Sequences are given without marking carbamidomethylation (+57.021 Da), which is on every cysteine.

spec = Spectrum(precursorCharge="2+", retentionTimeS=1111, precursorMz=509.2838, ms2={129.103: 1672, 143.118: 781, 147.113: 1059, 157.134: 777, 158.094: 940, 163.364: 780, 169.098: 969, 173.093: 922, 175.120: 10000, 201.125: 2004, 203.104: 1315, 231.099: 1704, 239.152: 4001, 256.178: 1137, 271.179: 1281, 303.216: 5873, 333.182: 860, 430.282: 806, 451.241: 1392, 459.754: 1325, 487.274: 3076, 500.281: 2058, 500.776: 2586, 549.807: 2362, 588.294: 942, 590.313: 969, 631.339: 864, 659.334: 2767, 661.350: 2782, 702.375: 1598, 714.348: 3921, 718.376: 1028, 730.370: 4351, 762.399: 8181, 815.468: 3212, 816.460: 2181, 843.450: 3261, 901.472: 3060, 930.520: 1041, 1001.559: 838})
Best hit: VRTACAALR (very strong)
Precursor mass error: -1.9 ppm
Cleavages seen: 8 of 8
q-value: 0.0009
Neutral mass: 1016.553 Da
Residues whose order the peaks leave open: none
Fragment assignments: 158.094 y1-NH3 | 173.093 internal TA | 175.120 y1 | 239.152 b2-NH3 | 256.178 b2 | 271.179 y2-NH3 | 430.282 y4 | 451.241 y8-NH3^2 | 459.754 y8^2 | 500.281 parent-H2O^2 | 500.776 parent-NH3^2 | 588.294 b5 | 590.313 y5 | 631.339 a6 | 659.334 b6 | 661.350 y6 | 702.375 a7 | 730.370 b7 | 762.399 y7 | 843.450 b8 | 901.472 y8-NH3

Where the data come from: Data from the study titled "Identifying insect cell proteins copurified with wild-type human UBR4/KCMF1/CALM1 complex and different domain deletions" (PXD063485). Sample origin: Trichoplusia ni. The sample: strain: High Five cells; material: purified recombinant human UBR4/KCMF1/CALM1 complex with copurified insect proteins; extract: HisTrap affinity and size-exclusion purification. Enzyme used for proteolysis: trypsin. Which instrument and fragmentation? Orbitrap Exploris 480 and HCD.